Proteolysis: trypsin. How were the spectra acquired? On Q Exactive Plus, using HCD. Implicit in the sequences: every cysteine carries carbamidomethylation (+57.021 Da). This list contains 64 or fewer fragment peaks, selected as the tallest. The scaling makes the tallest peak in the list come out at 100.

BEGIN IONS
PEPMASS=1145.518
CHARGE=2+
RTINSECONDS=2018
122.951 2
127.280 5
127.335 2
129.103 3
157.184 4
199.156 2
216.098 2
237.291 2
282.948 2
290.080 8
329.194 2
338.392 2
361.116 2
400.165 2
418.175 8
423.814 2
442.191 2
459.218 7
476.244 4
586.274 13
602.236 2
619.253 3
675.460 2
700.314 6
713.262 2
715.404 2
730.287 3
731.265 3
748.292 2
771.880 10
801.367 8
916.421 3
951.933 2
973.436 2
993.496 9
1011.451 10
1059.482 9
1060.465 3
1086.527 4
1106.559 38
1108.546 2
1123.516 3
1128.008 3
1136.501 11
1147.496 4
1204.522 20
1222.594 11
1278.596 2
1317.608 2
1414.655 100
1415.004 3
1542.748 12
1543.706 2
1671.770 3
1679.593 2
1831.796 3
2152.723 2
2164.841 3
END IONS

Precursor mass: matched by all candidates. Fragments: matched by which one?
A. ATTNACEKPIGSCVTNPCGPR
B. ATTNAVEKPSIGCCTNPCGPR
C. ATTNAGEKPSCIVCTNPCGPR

A, i.e. ATTNACEKPIGSCVTNPCGPR. b and y ions with a match: 21 for A, 9 for B and 10 for C.

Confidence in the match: 99%
Fragment ions:
int TN 216.098
int CE 290.080
y3 329.194
int ACE 361.116
int CEK-H2O 400.165
int CEK 418.175
b5-NH3 442.191
b5 459.218
y5 586.274
b6 619.253
y6 700.314
b7-H2O 730.287
b7-NH3 731.265
b7 748.292
y14++ 771.880
y7 801.367
y16++ 916.421
y17++ 951.933
b9 973.436
y19++ 1059.482
y9 1060.465
b10 1086.527
prec-H2O++ 1136.501
y10 1147.496
y11 1204.522
y12 1317.608
y13 1414.655
y14 1542.748
y15 1671.770
y16 1831.796